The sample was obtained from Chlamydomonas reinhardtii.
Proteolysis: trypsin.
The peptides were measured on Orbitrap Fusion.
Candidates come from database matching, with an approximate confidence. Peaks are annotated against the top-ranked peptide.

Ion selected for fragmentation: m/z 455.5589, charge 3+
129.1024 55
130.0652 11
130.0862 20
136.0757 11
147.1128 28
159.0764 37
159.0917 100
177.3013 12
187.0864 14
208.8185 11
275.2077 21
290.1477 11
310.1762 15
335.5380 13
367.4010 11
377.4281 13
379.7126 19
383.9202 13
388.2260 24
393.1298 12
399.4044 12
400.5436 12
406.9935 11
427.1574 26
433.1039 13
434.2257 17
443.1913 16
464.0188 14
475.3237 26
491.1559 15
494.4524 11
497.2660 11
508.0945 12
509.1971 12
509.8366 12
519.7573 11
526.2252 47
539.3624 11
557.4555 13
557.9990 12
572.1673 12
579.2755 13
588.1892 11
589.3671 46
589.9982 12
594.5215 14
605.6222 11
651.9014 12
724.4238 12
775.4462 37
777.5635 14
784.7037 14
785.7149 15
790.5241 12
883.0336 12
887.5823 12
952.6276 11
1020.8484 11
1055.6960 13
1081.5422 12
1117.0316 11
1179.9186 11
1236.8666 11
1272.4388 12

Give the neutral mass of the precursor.
Computed: 1363.655 Da. Method: (m/z − 1.00728) × 3.

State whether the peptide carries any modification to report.
Yes, it has oxidation on M1.

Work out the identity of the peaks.
147.11: y_1 +K, 275.21: y_2 +K, 475.32: y_4 +SL, 589.37: y_5 +N, 775.45: y_6 +W, 388.23: y_6++, 491.16: b_5, 129.10: y_1-H2O, 130.09: y_1-NH3, 379.71: y_6-NH3++, 427.16: b_5-CH4SO, 526.23: b_6-CH4SO, 434.23: parent-CH4SO+++, 159.09: imm(W)

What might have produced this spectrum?
M(ox)GDGNVWNSLKK (prob. 99%)